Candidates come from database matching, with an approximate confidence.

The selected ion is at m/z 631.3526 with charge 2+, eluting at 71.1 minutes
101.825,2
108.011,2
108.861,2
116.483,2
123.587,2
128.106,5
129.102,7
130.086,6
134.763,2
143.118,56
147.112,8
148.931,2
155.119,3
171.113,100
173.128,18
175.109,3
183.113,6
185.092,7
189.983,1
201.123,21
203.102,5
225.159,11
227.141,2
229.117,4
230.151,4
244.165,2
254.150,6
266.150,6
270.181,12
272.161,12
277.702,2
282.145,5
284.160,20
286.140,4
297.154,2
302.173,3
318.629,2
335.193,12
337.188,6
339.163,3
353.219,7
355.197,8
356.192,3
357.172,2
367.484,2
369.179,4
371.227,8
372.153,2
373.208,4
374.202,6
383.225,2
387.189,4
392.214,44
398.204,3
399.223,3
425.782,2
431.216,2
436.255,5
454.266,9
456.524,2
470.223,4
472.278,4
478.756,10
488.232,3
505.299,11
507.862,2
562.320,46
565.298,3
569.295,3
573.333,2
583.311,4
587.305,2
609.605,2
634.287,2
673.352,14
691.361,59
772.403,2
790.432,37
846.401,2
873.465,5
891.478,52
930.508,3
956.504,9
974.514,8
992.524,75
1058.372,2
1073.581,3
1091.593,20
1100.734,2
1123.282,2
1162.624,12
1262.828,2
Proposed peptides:
- VAVTTVEGIGSTK (confidence 99%)
Chemical formula: C54H96N14O20 | Explained intensity: 83% | Protein match: Xanthine dehydrogenase/oxidase (XDH, P47989) | Residues: 83-95 | Observed mass: 1260.691 Da
Annotated peaks: 147.112 (y1+), 335.193 (y3+), 392.214 (y4+), 505.299 (y5+), 562.320 (y6+), 691.361 (y7+), 790.432 (y8+), 891.478 (y9+), 992.524 (y10+), 1091.593 (y11+), 1162.624 (y12+), 171.113 (b2+), 270.181 (b3+), 371.227 (b4+), 472.278 (b5+), 129.102 (y1-H2O+), 130.086 (y1-NH3+), 230.151 (y2-H2O+), 374.202 (y4-H2O+), 673.352 (y7-H2O+), 873.465 (y9-H2O+), 974.514 (y10-H2O+), 1073.581 (y11-H2O+), 353.219 (b4-H2O+), 454.266 (b5-H2O+), 143.118 (a2+), 173.128 (int VT-CO), 175.109 (int TT-CO), 183.113 (int VT-H2O), 185.092 (int TT-H2O), 201.123 (int VT), 203.102 (int TT), 229.117 (int VE), 254.150 (int AVT-H2O), 272.161 (int AVT), 284.160 (int VTT-H2O), 286.140 (int VEG), 302.173 (int VTT), 373.208 (int AVTT), 387.189 (int TVEG), 399.223 (int VEGI), 431.216 (int TTVE)

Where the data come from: The material is from Homo sapiens. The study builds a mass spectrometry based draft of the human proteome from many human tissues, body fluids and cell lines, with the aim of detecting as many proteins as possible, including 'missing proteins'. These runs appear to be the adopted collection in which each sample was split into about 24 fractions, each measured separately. MS/MS fragmentation: HCD.